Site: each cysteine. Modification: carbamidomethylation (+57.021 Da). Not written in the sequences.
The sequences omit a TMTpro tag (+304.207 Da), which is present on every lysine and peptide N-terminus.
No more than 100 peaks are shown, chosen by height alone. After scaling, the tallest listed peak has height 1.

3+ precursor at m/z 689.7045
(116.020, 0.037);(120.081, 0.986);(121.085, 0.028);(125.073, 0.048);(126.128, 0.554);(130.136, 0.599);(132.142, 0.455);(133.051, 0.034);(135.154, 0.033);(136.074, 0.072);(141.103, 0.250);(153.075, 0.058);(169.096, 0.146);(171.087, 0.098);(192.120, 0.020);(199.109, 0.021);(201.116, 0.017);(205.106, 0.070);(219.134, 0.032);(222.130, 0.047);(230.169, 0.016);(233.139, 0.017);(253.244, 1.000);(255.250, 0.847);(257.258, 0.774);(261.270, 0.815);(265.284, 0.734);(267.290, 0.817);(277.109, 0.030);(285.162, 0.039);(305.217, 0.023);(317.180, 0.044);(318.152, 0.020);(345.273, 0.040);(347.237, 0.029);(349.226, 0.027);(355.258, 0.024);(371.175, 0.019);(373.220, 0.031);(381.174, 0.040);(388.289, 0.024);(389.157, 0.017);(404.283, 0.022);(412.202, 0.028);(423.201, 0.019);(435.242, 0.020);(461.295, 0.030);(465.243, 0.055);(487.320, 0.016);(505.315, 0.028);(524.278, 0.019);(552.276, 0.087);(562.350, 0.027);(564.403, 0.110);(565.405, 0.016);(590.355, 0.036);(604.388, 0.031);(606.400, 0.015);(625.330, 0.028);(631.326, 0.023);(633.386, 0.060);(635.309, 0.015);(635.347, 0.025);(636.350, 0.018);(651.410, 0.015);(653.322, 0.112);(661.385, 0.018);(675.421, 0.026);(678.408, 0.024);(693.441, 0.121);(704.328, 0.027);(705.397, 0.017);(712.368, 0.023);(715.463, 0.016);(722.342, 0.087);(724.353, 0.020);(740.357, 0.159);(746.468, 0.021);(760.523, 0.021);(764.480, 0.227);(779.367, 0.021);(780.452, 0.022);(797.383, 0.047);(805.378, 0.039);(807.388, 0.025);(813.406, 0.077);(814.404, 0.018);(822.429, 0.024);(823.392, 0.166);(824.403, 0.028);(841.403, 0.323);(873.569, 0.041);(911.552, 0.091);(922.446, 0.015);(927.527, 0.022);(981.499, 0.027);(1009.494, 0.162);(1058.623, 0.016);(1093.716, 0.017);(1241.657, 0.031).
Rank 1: CSTSTPAFFAEKL
Match confidence: 0.99
Modifications: only the fixed ones
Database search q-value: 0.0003
Peptide ends: one end was not made by the enzyme
Residues the ladder does not order: P6-A7, K12-L13
Peak assignments:
| m/z | ion |
|---|---|
| 564.403 | y(2) +KL |
| 693.441 | y(3) +E |
| 764.480 | y(4) +A |
| 911.552 | y(5) +F |
| 1058.623 | y(6) +F |
| 465.243 | b(1) +C |
| 552.276 | b(2) +S |
| 653.322 | b(3) +T |
| 740.357 | b(4) +S |
| 841.403 | b(5) +T |
| 1009.494 | b(7) +PA |
| 746.468 | y(4)-H2O |
| 635.309 | b(3)-H2O |
| 722.342 | b(4)-H2O |
| 823.392 | b(5)-H2O |
| 524.278 | a(2) |
| 625.330 | a(3) |
| 813.406 | a(5) |
| 981.499 | a(7) |
| 633.386 | internal AEK |
| 780.452 | internal FAEK |
| 120.081 | imm(F) |
| 126.128 | tag reporter |
| 130.136 | tag reporter |
| 132.142 | tag reporter |
| 135.154 | tag reporter |
| 121.085 | imm(F) 13C |
| 565.405 | y(2) 13C |
| 814.404 | a(5) 13C |

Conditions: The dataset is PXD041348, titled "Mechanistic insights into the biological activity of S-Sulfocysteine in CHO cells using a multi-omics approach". organism=Cricetulus griseus. Recorded for this sample: run type: fraction series; strain: CHO-K1 GS; material: cells; extract: tryptic peptides, high pH reversed-phase fraction; fraction: fraction 3. enzyme=trypsin. MS used: timsTOF Pro.